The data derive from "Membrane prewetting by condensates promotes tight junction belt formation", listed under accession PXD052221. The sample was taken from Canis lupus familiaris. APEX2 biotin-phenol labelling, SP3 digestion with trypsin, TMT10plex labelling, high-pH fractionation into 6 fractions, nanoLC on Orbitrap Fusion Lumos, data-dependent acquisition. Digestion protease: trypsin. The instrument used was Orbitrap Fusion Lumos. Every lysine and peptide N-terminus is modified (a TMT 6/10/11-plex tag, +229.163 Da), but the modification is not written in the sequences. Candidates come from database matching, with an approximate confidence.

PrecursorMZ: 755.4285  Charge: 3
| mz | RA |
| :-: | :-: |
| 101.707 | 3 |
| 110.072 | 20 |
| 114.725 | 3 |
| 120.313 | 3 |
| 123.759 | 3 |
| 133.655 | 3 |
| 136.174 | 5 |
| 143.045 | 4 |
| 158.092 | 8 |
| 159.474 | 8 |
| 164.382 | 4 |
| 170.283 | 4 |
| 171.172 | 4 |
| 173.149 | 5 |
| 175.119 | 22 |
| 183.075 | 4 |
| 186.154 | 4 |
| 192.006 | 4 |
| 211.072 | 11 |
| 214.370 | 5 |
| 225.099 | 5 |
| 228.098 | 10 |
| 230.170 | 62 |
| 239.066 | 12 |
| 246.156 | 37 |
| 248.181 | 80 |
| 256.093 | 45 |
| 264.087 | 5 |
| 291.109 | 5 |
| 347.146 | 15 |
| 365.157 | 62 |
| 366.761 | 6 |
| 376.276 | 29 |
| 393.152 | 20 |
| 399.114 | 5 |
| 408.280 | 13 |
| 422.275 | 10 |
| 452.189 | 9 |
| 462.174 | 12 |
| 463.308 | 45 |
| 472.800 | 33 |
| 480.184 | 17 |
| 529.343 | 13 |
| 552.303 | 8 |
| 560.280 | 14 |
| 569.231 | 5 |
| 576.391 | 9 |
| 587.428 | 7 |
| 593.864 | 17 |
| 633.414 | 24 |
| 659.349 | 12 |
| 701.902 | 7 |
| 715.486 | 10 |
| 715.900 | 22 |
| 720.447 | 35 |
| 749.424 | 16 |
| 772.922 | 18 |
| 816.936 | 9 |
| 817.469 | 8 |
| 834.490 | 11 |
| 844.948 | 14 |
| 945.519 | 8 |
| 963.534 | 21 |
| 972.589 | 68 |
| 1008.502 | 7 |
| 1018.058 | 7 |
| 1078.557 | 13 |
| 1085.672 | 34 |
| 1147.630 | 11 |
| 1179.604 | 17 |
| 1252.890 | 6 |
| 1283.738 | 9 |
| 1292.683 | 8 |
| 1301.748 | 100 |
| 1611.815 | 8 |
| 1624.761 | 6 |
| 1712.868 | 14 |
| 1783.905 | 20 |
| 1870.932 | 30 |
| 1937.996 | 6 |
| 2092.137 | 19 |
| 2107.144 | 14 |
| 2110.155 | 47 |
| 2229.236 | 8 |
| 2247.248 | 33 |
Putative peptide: KQQELTDENSGLSK
Match confidence: secure, 99%
Mods: only the fixed ones
Precursor error: +0.4 ppm
Cleavages seen: 13 of 13
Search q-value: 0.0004
Taxon: Canis lupus
Peak identities: 230.17 is whole tag, 376.28 is y1+, 422.28 is b3++, 463.31 is y2+, 576.39 is y3+, 587.43 is b1+, 593.86 is b6++, 633.41 is y4+, 715.49 is b2+, 715.90 is b8++, 720.45 is y5+, 749.42 is prec-H2O+++, 772.92 is b9++, 817.47 is y6-NH3+, 834.49 is y6+, 844.95 is b11++, 945.52 is y7-H2O+, 963.53 is y7+, 972.59 is b4+, 1078.56 is y8+, 1085.67 is b5+, 1179.60 is y9+, 1283.74 is b7-H2O+, 1292.68 is y10+, 1301.75 is b7+